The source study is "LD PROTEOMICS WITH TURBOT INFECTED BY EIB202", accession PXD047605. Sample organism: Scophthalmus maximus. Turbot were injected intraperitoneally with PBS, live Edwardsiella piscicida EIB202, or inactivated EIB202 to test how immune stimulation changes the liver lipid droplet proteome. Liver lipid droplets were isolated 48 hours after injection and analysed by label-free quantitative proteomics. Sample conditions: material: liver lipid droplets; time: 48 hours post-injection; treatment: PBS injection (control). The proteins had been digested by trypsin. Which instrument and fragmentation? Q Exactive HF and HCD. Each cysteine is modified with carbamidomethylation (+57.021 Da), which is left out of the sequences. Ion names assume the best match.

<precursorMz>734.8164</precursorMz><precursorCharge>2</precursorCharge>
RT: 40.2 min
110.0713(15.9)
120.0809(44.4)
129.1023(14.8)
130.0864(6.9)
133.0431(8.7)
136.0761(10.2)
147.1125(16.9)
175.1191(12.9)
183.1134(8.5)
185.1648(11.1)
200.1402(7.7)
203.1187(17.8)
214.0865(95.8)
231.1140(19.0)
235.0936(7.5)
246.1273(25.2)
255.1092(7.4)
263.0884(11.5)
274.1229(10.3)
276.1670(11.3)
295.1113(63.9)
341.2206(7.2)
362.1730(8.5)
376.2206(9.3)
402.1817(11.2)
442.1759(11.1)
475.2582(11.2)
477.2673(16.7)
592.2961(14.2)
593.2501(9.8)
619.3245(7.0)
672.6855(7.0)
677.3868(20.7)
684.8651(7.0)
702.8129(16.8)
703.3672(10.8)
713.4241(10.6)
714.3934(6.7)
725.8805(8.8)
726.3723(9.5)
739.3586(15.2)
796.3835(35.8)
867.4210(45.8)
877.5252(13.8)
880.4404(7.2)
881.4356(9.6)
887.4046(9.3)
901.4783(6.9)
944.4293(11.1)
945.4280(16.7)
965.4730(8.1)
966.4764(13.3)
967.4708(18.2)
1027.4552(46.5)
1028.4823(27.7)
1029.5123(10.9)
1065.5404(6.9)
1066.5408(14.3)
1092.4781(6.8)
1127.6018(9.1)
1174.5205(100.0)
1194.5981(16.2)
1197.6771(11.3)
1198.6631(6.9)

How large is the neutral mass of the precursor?
Neutral mass = 2 × (m/z − 1.00728) = 1467.618 Da.

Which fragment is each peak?
147.1125 [y1], 376.2206 [y3], 477.2673 [y4], 592.2961 [y5], 739.3586 [y6], 796.3835 [y7], 867.4210 [y8], 1027.4552 [y9], 1174.5205 [y10], 295.1113 [b2], 442.1759 [b3], 129.1023 [y1-H2O], 130.0864 [y1-NH3], 231.1140 [b2-CH4SO], 702.8129 [precursor-CH4SO 2+], 120.0809 [Imm-F], 133.0431 [Imm-C(cam)]

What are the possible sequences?
FM[Oxidation]FCAGFDTTQK, very strong

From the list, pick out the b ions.
b2 and b3.

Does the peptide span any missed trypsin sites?
None.

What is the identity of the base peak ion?
mz=1174.5205; ion=y10; description=the last 10 residues (FCAGFDTTQK), charge 1+